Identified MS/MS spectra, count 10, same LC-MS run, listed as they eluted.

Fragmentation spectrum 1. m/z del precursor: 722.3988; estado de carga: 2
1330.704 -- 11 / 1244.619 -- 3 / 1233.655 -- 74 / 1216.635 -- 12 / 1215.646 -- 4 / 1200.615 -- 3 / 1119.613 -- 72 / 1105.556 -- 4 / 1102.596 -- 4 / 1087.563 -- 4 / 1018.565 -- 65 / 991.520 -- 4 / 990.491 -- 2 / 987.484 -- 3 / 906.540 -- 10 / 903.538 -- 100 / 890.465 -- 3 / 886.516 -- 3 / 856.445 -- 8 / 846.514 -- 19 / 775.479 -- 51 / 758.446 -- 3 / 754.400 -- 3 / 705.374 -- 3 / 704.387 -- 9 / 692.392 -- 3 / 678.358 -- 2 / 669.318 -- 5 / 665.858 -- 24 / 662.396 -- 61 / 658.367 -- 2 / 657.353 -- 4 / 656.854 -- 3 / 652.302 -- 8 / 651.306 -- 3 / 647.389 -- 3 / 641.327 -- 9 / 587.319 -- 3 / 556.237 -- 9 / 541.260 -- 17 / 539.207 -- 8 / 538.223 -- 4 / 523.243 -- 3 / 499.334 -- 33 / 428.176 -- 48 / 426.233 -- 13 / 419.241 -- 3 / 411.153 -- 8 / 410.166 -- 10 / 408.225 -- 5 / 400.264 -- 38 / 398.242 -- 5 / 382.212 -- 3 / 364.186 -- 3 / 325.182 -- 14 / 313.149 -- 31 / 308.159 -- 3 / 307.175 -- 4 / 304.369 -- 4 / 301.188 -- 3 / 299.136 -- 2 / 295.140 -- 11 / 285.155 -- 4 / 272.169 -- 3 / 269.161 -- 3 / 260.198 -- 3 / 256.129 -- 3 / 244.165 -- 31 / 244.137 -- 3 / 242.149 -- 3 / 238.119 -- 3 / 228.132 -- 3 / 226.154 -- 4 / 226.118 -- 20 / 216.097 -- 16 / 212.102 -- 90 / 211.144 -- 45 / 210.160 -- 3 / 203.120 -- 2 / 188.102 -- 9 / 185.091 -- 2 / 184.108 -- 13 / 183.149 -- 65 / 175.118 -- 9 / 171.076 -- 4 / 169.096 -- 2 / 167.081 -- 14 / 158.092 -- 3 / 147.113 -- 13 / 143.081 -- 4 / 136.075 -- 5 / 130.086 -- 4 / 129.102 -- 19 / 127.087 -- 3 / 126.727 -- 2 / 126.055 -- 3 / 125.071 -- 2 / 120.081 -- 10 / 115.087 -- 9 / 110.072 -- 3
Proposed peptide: LPNTDGALYVRPK
ID confidence: high
Mass error: -3.5 ppm | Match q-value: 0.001
Ions assigned: 147.113 y1+, 244.165 y2+, 400.264 y3+, 499.334 y4+, 662.396 y5+, 775.479 y6+, 846.514 y7+, 903.538 y8+, 1018.565 y9+, 1119.613 y10+, 1233.655 y11+, 1330.704 y12+, 665.858 y12++, 211.144 b2+, 325.182 b3+, 426.233 b4+, 541.260 b5+, 669.318 b7+, 129.102 y1-H2O+, 130.086 y1-NH3+, 226.154 y2-H2O+, 758.446 y6-NH3+, 886.516 y8-NH3+, 1215.646 y11-H2O+, 1216.635 y11-NH3+, 656.854 y12-H2O++, 307.175 b3-H2O+, 308.159 b3-NH3+, 408.225 b4-H2O+, 651.306 b7-H2O+, 183.149 a2+, 641.327 a7+, 184.108 int PN-CO, 188.102 int NT-CO, 212.102 int PN, 216.097 int NT, 242.149 int GAL, 295.140 int PNT-H2O, 313.149 int PNT, 419.241 int YVR, 428.176 int PNTD, 556.237 int PNTDGA, 136.075 imm Y, 657.353 y12-H2O++ M+1

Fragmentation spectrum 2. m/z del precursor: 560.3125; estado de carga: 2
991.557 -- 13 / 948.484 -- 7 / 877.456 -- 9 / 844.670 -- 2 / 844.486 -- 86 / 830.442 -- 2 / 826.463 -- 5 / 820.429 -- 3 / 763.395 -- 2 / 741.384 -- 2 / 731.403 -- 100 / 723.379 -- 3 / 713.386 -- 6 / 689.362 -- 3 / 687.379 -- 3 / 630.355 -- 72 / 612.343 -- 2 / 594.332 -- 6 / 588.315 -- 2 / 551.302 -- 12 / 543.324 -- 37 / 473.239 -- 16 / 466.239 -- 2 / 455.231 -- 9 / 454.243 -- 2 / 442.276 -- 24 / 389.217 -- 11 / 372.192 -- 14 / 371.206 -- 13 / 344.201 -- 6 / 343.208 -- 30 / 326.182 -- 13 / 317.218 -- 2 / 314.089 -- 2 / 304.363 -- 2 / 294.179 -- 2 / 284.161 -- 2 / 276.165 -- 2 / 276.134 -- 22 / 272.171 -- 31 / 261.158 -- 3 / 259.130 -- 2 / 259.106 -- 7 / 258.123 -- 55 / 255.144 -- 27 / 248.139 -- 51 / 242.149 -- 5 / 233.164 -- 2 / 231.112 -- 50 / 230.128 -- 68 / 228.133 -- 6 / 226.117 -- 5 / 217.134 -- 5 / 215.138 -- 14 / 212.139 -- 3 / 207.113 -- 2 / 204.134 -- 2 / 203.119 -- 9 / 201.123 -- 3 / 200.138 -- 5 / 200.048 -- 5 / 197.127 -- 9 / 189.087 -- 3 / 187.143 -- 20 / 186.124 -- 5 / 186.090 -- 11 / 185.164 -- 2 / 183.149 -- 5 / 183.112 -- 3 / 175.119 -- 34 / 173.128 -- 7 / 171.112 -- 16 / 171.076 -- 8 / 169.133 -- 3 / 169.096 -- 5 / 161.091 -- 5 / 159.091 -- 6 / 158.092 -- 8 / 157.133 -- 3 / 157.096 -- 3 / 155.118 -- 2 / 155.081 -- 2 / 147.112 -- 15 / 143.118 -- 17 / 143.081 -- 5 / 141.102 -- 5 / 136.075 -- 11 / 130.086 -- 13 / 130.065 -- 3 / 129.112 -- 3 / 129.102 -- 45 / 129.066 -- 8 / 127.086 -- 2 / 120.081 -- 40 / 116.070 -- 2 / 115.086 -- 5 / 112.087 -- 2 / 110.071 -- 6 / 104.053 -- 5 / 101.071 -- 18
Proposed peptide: QFLTSTVAPR
ID confidence: high
Mass error: +1.8 ppm | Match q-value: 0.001
Ions assigned: 175.119 y1+, 272.171 y2+, 343.208 y3+, 442.276 y4+, 543.324 y5+, 630.355 y6+, 731.403 y7+, 844.486 y8+, 991.557 y9+, 276.134 b2+, 389.217 b3+, 158.092 y1-NH3+, 255.144 y2-NH3+, 326.182 y3-NH3+, 612.343 y6-H2O+, 713.386 y7-H2O+, 258.123 b2-H2O+, 259.106 b2-NH3+, 371.206 b3-H2O+, 372.192 b3-NH3+, 473.239 b4-NH3+, 830.442 b8-H2O+, 101.071 a1+, 248.139 a2+, 551.302 precursor-H2O++, 141.102 int AP-CO, 143.118 int VA-CO, 161.091 int TS-CO, 169.096 int AP, 171.076 int TS-H2O, 171.112 int VA, 173.128 int TV-CO, 183.112 int TV-H2O, 187.143 int LT-CO, 189.087 int TS, 197.127 int LT-H2O, 201.123 int TV, 215.138 int LT, 233.164 int FL-CO, 261.158 int FL, 112.087 imm R-NH3, 120.081 imm F, 129.112 imm R

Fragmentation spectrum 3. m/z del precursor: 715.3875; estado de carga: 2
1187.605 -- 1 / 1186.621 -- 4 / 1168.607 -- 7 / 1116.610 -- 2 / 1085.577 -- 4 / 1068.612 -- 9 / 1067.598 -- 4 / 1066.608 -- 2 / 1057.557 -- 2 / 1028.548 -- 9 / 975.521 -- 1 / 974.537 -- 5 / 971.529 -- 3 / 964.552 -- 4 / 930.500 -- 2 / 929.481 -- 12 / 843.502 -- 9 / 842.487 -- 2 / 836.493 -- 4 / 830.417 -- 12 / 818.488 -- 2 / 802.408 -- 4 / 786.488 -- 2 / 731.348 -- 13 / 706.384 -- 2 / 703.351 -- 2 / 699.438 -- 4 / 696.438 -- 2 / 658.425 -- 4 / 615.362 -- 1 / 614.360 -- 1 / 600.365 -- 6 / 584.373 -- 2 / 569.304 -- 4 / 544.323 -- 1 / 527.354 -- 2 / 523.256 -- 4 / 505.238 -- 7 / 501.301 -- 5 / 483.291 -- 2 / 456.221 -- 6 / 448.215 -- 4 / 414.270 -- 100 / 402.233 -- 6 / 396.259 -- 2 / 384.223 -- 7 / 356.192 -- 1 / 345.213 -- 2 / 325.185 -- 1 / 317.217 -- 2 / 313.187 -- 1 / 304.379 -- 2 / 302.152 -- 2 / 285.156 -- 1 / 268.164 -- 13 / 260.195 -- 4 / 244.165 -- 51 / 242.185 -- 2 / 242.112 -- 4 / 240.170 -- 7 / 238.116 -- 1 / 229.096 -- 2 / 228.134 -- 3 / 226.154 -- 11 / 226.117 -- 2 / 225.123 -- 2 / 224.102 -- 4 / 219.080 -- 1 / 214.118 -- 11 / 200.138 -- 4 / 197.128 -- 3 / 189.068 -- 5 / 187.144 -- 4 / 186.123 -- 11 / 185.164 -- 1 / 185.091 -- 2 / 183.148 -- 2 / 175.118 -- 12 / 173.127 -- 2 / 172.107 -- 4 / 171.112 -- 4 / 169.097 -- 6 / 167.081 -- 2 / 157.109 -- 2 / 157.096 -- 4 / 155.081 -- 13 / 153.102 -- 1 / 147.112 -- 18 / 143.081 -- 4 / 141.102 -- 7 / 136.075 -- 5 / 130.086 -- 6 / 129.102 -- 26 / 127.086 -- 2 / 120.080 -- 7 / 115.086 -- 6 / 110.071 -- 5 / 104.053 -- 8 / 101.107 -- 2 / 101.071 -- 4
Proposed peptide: [Gln->pyro-Glu]-QLGPSGAHVVVGTPK
ID confidence: fairly high
Mass error: -8.4 ppm | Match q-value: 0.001
Ions assigned: 147.112 y1+, 244.165 y2+, 345.213 y3+, 402.233 y4+, 501.301 y5+, 600.365 y6+, 699.438 y7+, 836.493 y8+, 964.552 y10+, 225.123 b2+, 523.256 b6+, 731.348 b8+, 830.417 b9+, 929.481 b10+, 1028.548 b11+, 1085.577 b12+, 1186.621 b13+, 129.102 y1-H2O+, 130.086 y1-NH3+, 226.154 y2-H2O+, 384.223 y4-H2O+, 483.291 y5-H2O+, 818.488 y8-H2O+, 448.215 b5-H2O+, 505.238 b6-H2O+, 1168.607 b13-H2O+, 197.128 a2+, 703.351 a8+, 706.384 precursor-H2O++, 224.102 int GPS-H2O, 242.112 int GPS, 268.164 int LGP, 101.071 imm Q, 101.107 imm K, 110.071 imm H

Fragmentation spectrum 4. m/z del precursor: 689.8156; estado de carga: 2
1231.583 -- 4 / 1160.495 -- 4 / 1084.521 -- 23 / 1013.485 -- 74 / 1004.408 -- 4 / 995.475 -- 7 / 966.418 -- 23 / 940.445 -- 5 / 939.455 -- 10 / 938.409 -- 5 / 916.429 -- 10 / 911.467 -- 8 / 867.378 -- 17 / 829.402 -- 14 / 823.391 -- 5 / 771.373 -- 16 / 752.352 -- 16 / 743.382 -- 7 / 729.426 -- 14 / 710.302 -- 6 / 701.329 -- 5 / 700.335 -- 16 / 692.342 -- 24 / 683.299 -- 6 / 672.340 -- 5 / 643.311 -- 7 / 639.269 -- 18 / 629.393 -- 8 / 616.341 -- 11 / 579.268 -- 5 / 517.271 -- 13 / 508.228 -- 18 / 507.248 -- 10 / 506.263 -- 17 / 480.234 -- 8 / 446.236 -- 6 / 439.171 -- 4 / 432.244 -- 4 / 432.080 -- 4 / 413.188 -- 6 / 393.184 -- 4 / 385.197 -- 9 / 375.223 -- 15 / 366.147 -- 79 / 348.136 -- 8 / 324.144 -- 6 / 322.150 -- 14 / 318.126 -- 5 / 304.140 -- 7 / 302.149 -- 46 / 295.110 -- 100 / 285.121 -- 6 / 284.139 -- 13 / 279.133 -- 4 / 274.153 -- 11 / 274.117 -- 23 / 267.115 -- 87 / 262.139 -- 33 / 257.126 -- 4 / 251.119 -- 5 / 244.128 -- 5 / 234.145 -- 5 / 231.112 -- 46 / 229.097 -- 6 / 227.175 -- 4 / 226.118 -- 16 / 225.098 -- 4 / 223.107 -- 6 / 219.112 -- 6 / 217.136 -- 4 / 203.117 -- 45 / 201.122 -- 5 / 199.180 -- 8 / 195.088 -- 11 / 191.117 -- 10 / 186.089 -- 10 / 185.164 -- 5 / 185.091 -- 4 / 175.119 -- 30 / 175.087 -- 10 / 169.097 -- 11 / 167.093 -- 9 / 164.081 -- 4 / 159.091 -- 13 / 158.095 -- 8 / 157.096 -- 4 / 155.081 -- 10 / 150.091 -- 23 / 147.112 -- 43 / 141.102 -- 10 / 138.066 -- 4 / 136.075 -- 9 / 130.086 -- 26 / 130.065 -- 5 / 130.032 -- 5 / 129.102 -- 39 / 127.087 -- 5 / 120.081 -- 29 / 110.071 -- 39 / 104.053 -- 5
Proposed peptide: M[Oxidation]FAPSHWMLDK
ID confidence: high
Mass error: -3.1 ppm | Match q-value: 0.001
Ions assigned: 147.112 y1+, 262.139 y2+, 375.223 y3+, 506.263 y4+, 692.342 y5+, 829.402 y6+, 916.429 y7+, 1013.485 y8+, 507.248 y8++, 1084.521 y9+, 1231.583 y10+, 295.110 b2+, 366.147 b3+, 1004.408 b8+, 129.102 y1-H2O+, 130.086 y1-NH3+, 244.128 y2-H2O+, 995.475 y8-H2O+, 231.112 b2-CH4SO+, 302.149 b3-CH4SO+, 348.136 b3-H2O+, 267.115 a2+, 141.102 int AP-CO, 157.096 int PS-CO, 169.097 int AP, 185.091 int PS, 191.117 int FA-CO, 219.112 int FA, 225.098 int SH, 304.140 int PSH-H2O, 318.126 int WM, 322.150 int PSH, 324.144 int HW, 508.228 int PSHW, 639.269 int PSHWM, 752.352 int PSHWML, 104.053 imm M, 110.071 imm H, 120.081 imm F, 159.091 imm W

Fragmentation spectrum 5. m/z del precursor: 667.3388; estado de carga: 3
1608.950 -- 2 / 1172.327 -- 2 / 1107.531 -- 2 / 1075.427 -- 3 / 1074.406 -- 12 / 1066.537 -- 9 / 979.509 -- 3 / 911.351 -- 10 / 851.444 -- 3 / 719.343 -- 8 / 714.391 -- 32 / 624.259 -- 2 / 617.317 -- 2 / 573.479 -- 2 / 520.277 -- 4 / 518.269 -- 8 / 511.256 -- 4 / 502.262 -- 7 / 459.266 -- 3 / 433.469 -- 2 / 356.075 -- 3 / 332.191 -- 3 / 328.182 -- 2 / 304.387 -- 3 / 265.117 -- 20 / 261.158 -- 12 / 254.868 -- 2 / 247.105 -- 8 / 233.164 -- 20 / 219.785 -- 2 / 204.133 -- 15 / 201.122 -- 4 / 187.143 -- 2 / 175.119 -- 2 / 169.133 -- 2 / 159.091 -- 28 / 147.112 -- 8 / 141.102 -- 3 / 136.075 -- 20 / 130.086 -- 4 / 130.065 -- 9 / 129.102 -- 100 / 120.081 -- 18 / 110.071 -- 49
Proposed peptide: EYKVDIWSGAHPVWQGK
ID confidence: high
Mass error: -0.3 ppm | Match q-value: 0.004
Ions assigned: 147.112 y1+, 204.133 y2+, 332.191 y3+, 518.269 y4+, 714.391 y6+, 851.444 y7+, 979.509 y9+, 1066.537 y10+, 520.277 b4+, 511.256 b8++, 129.102 y1-H2O+, 130.086 y1-NH3+, 502.262 b4-H2O+, 265.117 a2+, 110.071 imm H, 136.075 imm Y, 159.091 imm W

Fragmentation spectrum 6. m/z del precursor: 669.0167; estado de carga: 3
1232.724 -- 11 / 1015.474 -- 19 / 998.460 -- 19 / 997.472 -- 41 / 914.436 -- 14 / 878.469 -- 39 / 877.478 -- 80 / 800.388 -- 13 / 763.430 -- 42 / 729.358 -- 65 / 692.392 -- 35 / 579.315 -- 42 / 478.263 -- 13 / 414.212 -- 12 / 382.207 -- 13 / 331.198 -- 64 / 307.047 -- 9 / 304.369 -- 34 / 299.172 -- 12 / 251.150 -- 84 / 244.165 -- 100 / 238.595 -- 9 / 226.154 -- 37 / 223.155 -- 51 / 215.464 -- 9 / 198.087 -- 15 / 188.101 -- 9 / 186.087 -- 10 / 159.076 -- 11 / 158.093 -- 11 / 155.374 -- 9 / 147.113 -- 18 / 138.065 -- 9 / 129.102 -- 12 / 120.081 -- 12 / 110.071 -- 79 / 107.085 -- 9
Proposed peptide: HLYSLDAGGTINALTFSPK
ID confidence: high
Mass error: -1.7 ppm | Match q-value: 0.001
Ions assigned: 147.113 y1+, 244.165 y2+, 331.198 y3+, 478.263 y4+, 579.315 y5+, 692.392 y6+, 763.430 y7+, 877.478 y8+, 251.150 b2+, 414.212 b3+, 729.358 b6+, 800.388 b7+, 914.436 b9+, 1015.474 b10+, 129.102 y1-H2O+, 226.154 y2-H2O+, 997.472 b10-H2O+, 223.155 a2+, 158.093 int NA-CO, 159.076 int GT, 186.087 int NA, 299.172 int INA, 110.071 imm H, 120.081 imm F

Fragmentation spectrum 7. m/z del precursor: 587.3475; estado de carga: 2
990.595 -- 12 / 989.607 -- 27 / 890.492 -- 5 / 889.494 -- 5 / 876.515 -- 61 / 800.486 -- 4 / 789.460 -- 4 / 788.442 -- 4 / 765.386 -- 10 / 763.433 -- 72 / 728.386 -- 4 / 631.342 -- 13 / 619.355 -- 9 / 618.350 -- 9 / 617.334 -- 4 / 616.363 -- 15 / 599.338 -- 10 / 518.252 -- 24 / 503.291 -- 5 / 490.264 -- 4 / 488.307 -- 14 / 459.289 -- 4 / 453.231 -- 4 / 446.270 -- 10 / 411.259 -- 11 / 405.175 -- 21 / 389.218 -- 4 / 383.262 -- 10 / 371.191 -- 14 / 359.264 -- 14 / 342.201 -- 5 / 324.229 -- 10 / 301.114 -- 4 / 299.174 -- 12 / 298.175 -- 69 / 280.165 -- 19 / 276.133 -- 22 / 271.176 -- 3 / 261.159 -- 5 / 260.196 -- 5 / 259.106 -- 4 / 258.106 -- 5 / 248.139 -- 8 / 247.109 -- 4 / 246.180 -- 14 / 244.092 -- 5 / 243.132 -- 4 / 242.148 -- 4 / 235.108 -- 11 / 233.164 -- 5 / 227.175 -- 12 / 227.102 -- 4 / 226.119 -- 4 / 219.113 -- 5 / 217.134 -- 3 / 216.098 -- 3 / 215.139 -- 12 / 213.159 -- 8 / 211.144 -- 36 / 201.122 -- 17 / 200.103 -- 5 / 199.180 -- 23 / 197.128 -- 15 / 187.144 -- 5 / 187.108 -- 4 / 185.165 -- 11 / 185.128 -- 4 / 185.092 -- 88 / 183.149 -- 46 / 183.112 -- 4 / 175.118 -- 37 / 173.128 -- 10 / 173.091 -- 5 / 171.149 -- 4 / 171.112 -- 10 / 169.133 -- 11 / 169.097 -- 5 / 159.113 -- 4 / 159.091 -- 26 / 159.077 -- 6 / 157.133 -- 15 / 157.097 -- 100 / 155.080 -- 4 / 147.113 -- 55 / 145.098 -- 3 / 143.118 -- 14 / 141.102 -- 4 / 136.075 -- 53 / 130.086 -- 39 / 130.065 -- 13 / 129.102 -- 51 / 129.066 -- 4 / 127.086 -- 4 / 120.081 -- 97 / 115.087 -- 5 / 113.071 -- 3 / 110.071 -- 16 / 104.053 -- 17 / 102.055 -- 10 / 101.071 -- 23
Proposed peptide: SPLLFQELVK
ID confidence: high
Mass error: -0.1 ppm | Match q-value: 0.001
Ions assigned: 147.113 y1+, 246.180 y2+, 359.264 y3+, 488.307 y4+, 616.363 y5+, 763.433 y6+, 876.515 y7+, 989.607 y8+, 185.092 b2+, 298.175 b3+, 411.259 b4+, 129.102 y1-H2O+, 130.086 y1-NH3+, 599.338 y5-NH3+, 280.165 b3-H2O+, 157.097 a2+, 383.262 a4+, 183.149 int PL-CO, 185.165 int LV-CO, 199.180 int LL-CO, 211.144 int PL, 213.159 int LV, 215.139 int EL-CO, 227.175 int LL, 233.164 int LF-CO, 243.132 int EL, 248.139 int FQ-CO, 258.106 int QE, 261.159 int LF, 276.133 int FQ, 324.229 int PLL, 342.201 int ELV, 371.191 int QEL, 389.218 int LFQ, 405.175 int FQE, 101.071 imm Q, 102.055 imm E, 120.081 imm F

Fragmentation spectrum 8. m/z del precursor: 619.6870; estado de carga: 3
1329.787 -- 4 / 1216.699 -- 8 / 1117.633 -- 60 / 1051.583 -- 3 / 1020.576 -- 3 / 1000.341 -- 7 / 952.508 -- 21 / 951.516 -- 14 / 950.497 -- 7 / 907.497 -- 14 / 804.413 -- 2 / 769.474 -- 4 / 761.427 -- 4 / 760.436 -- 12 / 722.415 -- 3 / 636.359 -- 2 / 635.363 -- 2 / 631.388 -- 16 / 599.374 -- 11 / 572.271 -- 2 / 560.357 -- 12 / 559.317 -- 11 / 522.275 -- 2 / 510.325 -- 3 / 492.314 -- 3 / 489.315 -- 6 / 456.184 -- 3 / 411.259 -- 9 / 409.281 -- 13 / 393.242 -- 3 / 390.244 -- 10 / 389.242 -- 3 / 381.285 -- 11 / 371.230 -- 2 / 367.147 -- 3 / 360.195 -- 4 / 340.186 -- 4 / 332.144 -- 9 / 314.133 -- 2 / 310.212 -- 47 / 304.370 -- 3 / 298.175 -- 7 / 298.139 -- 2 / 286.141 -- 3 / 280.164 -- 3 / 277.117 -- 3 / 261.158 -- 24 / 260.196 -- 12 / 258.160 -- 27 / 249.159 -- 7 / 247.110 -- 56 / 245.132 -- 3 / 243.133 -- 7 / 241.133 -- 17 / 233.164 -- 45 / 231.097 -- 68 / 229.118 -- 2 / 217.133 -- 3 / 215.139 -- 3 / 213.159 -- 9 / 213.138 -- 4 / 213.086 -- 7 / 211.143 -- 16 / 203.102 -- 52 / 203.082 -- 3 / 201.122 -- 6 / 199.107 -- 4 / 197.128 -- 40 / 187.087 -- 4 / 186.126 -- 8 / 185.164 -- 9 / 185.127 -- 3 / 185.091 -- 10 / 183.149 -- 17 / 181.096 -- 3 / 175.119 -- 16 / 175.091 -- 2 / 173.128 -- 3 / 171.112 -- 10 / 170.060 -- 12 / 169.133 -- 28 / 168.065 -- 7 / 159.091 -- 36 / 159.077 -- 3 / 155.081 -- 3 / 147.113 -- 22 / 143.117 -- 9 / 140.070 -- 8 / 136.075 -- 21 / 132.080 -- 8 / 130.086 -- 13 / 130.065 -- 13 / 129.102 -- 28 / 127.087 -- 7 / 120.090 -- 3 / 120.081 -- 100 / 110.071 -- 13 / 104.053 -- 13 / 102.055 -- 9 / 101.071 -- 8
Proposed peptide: TETPVLVPLFEAAVSKR
ID confidence: high
Mass error: -0.8 ppm | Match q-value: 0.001
Ions assigned: 175.119 y1+, 390.244 y3+, 489.315 y4+, 560.357 y5+, 631.388 y6+, 760.436 y7+, 907.497 y8+, 1020.576 y9+, 1117.633 y10+, 559.317 y10++, 1216.699 y11+, 1329.787 y12+, 231.097 b2+, 332.144 b3+, 213.086 b2-H2O+, 314.133 b3-H2O+, 722.415 b7-H2O+, 203.102 a2+, 280.164 int TPV-H2O, 298.175 int TPV, 310.212 int PVL, 409.281 int PVLV, 411.259 int TPVL, 102.055 imm E, 120.081 imm F

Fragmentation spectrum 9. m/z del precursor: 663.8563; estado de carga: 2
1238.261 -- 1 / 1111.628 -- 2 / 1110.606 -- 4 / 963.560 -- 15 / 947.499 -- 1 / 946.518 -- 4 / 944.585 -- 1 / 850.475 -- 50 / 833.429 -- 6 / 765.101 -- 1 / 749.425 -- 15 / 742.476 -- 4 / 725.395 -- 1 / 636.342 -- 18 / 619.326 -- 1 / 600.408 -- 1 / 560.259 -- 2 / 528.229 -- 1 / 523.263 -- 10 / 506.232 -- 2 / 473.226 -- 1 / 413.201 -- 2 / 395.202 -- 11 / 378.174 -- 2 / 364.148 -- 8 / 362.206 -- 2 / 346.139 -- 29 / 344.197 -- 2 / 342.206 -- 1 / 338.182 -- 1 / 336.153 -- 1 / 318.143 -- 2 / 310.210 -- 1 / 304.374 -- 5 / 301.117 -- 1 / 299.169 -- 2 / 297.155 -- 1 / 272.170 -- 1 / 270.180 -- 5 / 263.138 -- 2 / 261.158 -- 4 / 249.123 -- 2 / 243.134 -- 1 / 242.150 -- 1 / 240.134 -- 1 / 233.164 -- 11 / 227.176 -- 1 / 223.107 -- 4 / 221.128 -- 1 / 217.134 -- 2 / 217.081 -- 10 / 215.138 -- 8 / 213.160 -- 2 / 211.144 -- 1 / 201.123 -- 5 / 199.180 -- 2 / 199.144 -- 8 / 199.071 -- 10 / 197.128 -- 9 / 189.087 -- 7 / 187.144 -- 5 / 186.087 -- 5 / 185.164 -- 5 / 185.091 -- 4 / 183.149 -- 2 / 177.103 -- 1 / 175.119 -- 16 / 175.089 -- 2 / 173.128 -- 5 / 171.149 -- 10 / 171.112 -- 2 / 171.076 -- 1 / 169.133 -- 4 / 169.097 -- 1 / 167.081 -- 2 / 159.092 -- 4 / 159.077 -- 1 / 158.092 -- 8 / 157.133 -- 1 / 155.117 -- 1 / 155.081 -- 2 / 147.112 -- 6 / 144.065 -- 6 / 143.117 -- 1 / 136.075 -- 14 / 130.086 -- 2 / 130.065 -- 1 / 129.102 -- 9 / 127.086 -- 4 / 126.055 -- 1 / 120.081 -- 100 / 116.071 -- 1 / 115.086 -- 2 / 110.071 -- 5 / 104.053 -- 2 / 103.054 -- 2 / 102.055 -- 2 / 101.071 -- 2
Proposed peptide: DTFITLLQGYR
ID confidence: high
Mass error: +0.1 ppm | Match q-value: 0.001
Ions assigned: 175.119 y1+, 338.182 y2+, 395.202 y3+, 523.263 y4+, 636.342 y5+, 749.425 y6+, 850.475 y7+, 963.560 y8+, 217.081 b2+, 364.148 b3+, 158.092 y1-NH3+, 378.174 y3-NH3+, 506.232 y4-NH3+, 199.071 b2-H2O+, 346.139 b3-H2O+, 189.087 a2+, 336.153 a3+, 186.087 int QG, 187.144 int IT-CO, 197.128 int IT-H2O, 199.180 int LL-CO, 215.138 int IT, 221.128 int TF-CO, 227.176 int LL, 233.164 int FI-CO, 242.150 int LQ, 249.123 int TF, 261.158 int FI, 299.169 int LQG, 344.197 int TFI-H2O, 362.206 int TFI, 101.071 imm Q, 120.081 imm F, 136.075 imm Y

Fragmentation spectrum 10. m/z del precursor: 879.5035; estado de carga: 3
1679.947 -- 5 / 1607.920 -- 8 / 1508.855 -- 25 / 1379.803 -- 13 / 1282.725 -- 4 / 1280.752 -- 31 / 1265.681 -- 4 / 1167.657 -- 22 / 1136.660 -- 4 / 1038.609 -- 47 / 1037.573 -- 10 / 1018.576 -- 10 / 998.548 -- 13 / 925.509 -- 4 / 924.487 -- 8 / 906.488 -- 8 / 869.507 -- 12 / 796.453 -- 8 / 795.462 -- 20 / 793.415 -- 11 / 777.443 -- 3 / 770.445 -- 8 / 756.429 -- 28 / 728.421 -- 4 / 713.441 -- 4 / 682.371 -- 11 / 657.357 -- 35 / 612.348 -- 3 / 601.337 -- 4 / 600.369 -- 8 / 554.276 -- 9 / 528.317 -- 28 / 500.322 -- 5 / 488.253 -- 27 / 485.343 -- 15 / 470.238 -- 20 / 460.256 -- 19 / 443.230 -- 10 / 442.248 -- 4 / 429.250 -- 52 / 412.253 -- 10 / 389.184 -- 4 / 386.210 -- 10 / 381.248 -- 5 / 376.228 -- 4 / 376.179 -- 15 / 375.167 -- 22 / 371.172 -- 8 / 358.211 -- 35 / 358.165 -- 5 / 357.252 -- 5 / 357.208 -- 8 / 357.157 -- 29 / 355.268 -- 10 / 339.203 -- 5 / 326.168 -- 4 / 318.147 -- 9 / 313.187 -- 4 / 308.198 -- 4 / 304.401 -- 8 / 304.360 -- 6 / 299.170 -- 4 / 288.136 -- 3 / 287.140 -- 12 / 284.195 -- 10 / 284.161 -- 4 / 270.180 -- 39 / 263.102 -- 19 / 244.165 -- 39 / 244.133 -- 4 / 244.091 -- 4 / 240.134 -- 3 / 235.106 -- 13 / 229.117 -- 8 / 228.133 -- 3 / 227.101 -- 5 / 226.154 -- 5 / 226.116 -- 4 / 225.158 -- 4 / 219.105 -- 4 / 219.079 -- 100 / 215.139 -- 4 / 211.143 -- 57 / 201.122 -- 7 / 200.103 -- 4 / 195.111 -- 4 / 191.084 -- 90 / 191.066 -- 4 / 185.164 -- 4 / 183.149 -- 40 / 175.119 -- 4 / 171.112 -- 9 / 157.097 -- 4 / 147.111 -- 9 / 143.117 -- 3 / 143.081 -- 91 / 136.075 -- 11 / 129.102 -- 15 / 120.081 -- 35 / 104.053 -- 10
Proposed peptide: SMVGLIPLFAVEVLEPEVLDKLPK
ID confidence: high
Mass error: -0.9 ppm | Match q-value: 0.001
Ions assigned: 147.111 y1+, 244.165 y2+, 357.252 y3+, 485.343 y4+, 600.369 y5+, 1038.609 y9+, 1167.657 y10+, 1280.752 y11+, 1379.803 y12+, 1508.855 y13+, 1607.920 y14+, 1018.576 y18++, 219.079 b2+, 318.147 b3+, 375.167 b4+, 488.253 b5+, 601.337 b6+, 129.102 y1-H2O+, 226.154 y2-H2O+, 795.462 y14-H2O++, 357.157 b4-H2O+, 470.238 b5-H2O+, 191.084 a2+, 460.256 a5+, 143.117 int GL-CO, 157.097 int VG, 171.112 int GL, 183.149 int IP-CO, 201.122 int VE-CO, 211.143 int IP, 227.101 int EP, 229.117 int VE, 270.180 int VGL, 284.195 int GLI, 288.136 int MVG, 326.168 int PEV, 358.211 int PLF, 381.248 int GLIP, 429.250 int PLFA, 528.317 int PLFAV, 554.276 int PEVLD, 657.357 int PLFAVE, 682.371 int PEVLDK, 104.053 imm M, 120.081 imm F

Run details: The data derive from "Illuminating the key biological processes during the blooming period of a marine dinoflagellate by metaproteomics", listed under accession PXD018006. The sample comes from Prorocentrum donghaiense. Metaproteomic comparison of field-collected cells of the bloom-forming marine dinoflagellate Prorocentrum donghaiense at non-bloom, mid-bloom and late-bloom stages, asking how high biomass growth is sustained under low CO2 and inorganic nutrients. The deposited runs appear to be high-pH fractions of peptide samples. The sample: material: cells (field phytoplankton); setting: coastal sea, dinoflagellate bloom area; extract: tryptic peptides, high-pH reversed-phase fraction. Proteolytic enzyme: trypsin. Fragmentation was carried out by HCD, with Q Exactive HF as the instrument.